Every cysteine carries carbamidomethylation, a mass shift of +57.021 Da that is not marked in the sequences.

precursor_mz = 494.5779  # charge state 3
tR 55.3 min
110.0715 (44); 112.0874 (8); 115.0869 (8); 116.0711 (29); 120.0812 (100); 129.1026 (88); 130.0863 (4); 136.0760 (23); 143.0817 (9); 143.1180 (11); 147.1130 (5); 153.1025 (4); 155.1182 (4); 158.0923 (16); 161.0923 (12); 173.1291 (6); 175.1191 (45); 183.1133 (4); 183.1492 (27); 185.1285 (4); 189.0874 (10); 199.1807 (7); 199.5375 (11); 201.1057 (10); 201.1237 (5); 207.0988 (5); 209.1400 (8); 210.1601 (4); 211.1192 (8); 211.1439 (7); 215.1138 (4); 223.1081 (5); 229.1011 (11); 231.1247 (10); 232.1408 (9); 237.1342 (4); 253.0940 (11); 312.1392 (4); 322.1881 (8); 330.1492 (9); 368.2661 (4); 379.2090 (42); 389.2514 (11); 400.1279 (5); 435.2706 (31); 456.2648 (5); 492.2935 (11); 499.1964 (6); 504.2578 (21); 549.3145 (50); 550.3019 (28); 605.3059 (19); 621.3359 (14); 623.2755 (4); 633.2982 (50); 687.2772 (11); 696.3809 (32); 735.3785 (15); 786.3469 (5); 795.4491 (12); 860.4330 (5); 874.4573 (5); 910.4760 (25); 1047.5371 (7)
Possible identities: {"STVM[+15.9949]HDVFGIFGR": 0.99}
Mods: oxidation on M4
Elemental formula: C66H100N18O19S
Matched intensity: 47%
Bonds covered: 10 of 12
Observed mass: 1480.712 Da
Peak annotations:
110.07  immonium H
112.09  immonium R-NH3
120.08  immonium F
158.09  y1-NH3
161.09  a2
173.13  internal TV-CO
175.12  y1
183.11  internal TV-H2O
189.09  b2
201.12  internal TV
215.11  y2-NH3
232.14  y2
253.09  internal HD
379.21  y3
400.13  internal M[+15.9949]HD
492.29  y4
499.20  internal VM[+15.9949]HD
549.31  y5
623.28  b6-CH4SO
687.28  b6
696.38  y6
786.35  b7
795.45  y7
910.48  y8
1047.54  y9

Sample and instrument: Species sampled: Schistosoma mansoni. The sample: material: esophageal fragment; time: adult, 45 days after mouse infection. Cleaved with trypsin.